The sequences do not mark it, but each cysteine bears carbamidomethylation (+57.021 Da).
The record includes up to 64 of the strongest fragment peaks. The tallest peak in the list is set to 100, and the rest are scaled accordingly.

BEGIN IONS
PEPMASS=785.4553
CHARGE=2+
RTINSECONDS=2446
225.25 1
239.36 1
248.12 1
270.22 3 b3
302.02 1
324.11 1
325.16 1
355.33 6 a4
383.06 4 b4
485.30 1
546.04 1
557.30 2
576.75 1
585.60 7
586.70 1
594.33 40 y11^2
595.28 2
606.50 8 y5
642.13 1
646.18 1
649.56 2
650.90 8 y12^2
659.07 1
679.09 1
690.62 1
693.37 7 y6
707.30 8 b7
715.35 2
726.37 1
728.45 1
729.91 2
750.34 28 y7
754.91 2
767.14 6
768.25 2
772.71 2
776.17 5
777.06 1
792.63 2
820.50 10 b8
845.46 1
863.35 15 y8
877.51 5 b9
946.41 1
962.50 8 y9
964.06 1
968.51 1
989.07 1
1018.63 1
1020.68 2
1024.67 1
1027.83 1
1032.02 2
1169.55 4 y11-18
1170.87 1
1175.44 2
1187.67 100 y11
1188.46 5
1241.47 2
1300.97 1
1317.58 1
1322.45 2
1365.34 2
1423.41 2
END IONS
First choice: LGVIPQVLGSPNFTK [high]
Elemental formula: C73H120N18O20
Calculated mass: 1568.8926 Da
Precursor mass error: +2.2 ppm
Share of listed intensity explained: 75%
Specificity: one end was not made by the enzyme
Stretches of unproven order: L1-V3, P5-Q6, P11-K15

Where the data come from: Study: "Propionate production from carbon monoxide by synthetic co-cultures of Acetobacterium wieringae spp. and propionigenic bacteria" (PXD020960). The study's record names Acetobacterium wieringae and Anaerotignum neopropionicum DSM 3847. Conditions of this sample: strain: Acetobacterium wieringae strain JM + Anaerotignum neopropionicum DSM 3847; material: cell pellet; treatment: carbon monoxide with 20 mM acetate; medium: basal medium with 1 mM formate, 0.1 g/L yeast extract, 20 mM acetate, CO/N2/CO2 (50:30:20) headspace; time: day 15; extract: SDS lysate, in-gel trypsin digest; fraction: gel slice 1. The proteins were cleaved with trypsin. MS instrument: LTQ Orbitrap | fragmentation: CID. The fragment scans are low resolution (about ±0.5 m/z).